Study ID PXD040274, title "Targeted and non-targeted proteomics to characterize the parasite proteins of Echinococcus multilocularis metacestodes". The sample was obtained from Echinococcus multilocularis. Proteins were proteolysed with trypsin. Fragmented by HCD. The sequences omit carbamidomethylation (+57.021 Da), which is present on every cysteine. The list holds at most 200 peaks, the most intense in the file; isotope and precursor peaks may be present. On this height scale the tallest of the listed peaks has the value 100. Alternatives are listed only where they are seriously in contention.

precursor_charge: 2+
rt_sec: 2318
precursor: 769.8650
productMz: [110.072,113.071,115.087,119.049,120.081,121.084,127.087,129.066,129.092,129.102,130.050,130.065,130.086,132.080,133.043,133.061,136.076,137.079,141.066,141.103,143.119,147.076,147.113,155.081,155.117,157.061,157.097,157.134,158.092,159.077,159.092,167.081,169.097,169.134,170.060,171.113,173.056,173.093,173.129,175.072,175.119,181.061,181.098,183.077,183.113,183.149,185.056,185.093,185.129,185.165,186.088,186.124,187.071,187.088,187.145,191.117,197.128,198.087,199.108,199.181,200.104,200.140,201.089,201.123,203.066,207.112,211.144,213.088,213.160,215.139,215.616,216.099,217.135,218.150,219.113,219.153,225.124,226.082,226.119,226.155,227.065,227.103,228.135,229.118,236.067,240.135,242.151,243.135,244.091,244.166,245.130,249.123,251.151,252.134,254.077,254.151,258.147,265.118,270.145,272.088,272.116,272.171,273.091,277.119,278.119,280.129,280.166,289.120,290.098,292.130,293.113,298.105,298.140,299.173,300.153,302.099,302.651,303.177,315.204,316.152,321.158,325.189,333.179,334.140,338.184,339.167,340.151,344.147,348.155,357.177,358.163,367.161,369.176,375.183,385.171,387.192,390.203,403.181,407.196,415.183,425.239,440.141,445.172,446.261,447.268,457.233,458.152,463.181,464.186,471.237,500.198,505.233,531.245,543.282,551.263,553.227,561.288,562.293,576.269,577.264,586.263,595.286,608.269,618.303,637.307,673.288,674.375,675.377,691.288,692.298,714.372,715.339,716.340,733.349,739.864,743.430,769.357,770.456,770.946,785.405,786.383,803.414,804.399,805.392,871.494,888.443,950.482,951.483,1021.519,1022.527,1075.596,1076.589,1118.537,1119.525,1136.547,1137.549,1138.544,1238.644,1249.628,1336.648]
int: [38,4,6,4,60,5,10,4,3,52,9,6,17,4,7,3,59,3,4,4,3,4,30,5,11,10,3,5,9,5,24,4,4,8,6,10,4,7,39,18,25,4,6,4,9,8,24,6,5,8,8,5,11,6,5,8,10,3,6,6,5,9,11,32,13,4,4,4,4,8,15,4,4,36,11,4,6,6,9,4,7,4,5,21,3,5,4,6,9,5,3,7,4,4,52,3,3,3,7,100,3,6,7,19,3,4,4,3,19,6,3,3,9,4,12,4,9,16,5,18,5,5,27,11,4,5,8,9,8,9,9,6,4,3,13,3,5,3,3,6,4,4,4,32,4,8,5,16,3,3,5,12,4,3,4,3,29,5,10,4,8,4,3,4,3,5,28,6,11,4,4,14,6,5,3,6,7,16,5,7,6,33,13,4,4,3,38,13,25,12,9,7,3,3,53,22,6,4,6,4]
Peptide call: DSSIDAFELDLDAK
Probability correct: 0.99
Mods: none
Formula: C66H103N15O27
Precursor error: +0.4 ppm
Share of listed intensity explained: 51%
Bonds covered: 12 of 13
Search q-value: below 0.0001
Protein's organism: Echinococcus multilocularis
Fragment ions: 120.081 [Imm-F] | 121.084 [Imm-F 13C] | 129.102 [y1-H2O] | 130.086 [y1-NH3] | 147.113 [y1] | 159.077 [int(DA-CO)] | 175.072 [a2] | 185.056 [b2-H2O] | 187.071 [int(DA)] | 191.117 [int(AF-CO)] | 200.140 [y2-H2O] | 201.123 [y2-NH3] | 203.066 [b2] | 215.139 [int(EL-CO)] | 218.150 [y2] | 219.113 [int(AF)] | 219.153 [y2 13C] | 225.124 [int(EL-H2O)] | 229.118 [int(ID)] | 243.135 [int(EL)] | 249.123 [int(FE-CO)] | 272.088 [b3-H2O] | 273.091 [b3-H2O 13C] | 277.119 [int(FE)] | 278.119 [int(FE) 13C] | 290.098 [b3] | 300.153 [int(IDA)] | 316.152 [y3-NH3] | 333.179 [y3] | 334.140 [int(DAF)] | 340.151 [int(ELD-H2O)] | 344.147 [int(DLD)] | 348.155 [int(AFE)] | 358.163 [int(ELD)] | 385.171 [b4-H2O] | 390.203 [int(FEL)] | 403.181 [b4] | 415.183 [int(DLDA)] | 446.261 [y4] | 447.268 [y4 13C] | 463.181 [int(DAFE)] | 464.186 [int(DAFE) 13C] | 500.198 [b5-H2O] | 505.233 [int(FELD)] | 543.282 [y5-H2O] | 561.288 [y5] | 562.293 [y5 13C] | 674.375 [y6] | 675.377 [y6 13C] | 785.405 [y7-H2O] | 786.383 [y7-NH3] | 803.414 [y7] | 950.482 [y8] | 951.483 [y8 13C] | 1021.519 [y9] | 1022.527 [y9 13C] | 1118.537 [y10-H2O] | 1119.525 [y10-NH3] | 1136.547 [y10] | 1137.549 [y10 13C] | 1138.544 [y10 13C2] | 1249.628 [y11]